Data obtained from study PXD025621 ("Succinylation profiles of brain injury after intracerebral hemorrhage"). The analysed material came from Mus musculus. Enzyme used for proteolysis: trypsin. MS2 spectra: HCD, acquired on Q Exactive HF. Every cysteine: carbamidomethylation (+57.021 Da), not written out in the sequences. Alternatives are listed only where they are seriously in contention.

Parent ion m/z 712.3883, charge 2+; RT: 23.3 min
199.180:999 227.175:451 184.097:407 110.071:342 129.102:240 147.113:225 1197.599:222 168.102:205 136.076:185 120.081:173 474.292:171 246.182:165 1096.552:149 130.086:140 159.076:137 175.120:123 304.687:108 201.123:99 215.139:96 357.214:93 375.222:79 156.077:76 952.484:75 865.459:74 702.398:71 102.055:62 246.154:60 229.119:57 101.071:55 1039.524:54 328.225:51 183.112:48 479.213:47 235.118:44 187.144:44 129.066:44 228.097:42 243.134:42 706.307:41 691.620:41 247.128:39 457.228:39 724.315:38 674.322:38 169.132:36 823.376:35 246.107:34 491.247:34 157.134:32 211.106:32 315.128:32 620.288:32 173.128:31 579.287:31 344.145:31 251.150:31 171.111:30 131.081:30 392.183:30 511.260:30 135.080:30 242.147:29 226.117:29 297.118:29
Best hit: LLTGSSYK[+100.0160]VEVK [near certain]
Mods: succinylation on K8
Theoretical neutral mass: 1422.7606 Da
Explained intensity: 65%
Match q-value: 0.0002
Neutral mass: 1422.762 Da
Residues whose order the peaks leave open: none
Matched peaks:
mz,ion
147.113,y1 +K
246.182,y2 +V
375.222,y3 +E
474.292,y4 +V
702.398,y5 +K[+100.0160]
865.459,y6 +Y
952.484,y7 +S
1039.524,y8 +S
1096.552,y9 +G
1197.599,y10 +T
227.175,b2 +LL
328.225,b3 +T
129.102,y1-18
130.086,y1-17
357.214,y3-18
511.260,y8-18^2+
199.180,a2
131.081,internal TG-28
159.076,internal TG
187.144,internal LT-28
201.123,internal VE-28
211.106,internal VE-18
215.139,internal LT
228.097,internal TGS-18
229.119,internal VE
246.107,internal TGS
392.183,internal YK[+100.0160]
457.228,internal K[+100.0160]VE
479.213,internal SYK[+100.0160]
491.247,internal YK[+100.0160]V
620.288,internal YK[+100.0160]VE
102.055,imm(E)
136.076,imm(Y)